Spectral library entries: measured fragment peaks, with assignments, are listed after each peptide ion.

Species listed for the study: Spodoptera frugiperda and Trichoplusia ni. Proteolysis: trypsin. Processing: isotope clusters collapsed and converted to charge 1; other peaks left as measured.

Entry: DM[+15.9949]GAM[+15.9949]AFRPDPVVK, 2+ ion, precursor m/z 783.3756
110.072(28.2%)
120.081(5.0%) "immonium F"
129.102(43.7%) "y1-H2O"
130.086(30.5%) "y1-NH3"
136.076(6.0%)
147.113(58.7%) "y1"
169.134(14.0%)
171.076(7.1%)
175.119(11.7%)
182.045(25.3%)
197.129(30.0%)
199.072(11.6%) "b2-CH4SO"
213.087(5.0%)
228.170(10.7%) "y2-H2O"
235.107(10.9%)
246.043(5.9%)
246.156(10.2%)
246.181(69.8%) "y2"
256.092(9.8%) "b3-CH4SO"
263.070(18.2%) "b2"
296.197(16.1%) "int. PVV"
320.091(21.0%) "b3"
321.176(14.3%)
345.250(5.5%) "y3"
348.192(19.2%)
352.143(10.3%)
380.139(15.7%)
391.126(6.7%) "b4"
435.266(5.3%)
442.303(100.0%) "y4"
562.745(4.9%)
587.296(6.5%)
654.388(4.7%) "y6"
670.333(5.7%)
693.863(5.9%)
734.327(4.8%)
752.310(7.1%)
798.392(8.5%)
848.371(6.7%) "b8-CH4SO"
862.388(7.8%)
881.427(6.7%)
945.424(8.8%) "b9-CH4SO"
996.452(59.6%)
1028.588(10.9%) "y9"
1030.507(5.1%)
1058.513(5.0%)
1060.457(81.1%) "b10-CH4SO"
1111.625(12.9%) "y10-CH4SO"
1124.476(23.7%)
1125.452(10.7%)
1157.502(7.6%) "b11-CH4SO"
1164.582(7.6%)
1192.573(11.7%)
1221.507(6.4%) "b11"
1228.579(10.4%)
1239.692(14.7%) "y12-CH4SO"
1256.572(24.2%) "b12-CH4SO"
1320.579(7.6%) "b12"
1322.720(5.3%)
1327.644(5.6%)
1346.595(16.1%)
1355.644(9.3%) "b13-CH4SO"
1437.749(32.4%)
1501.747(34.0%)
Match probability: 0.99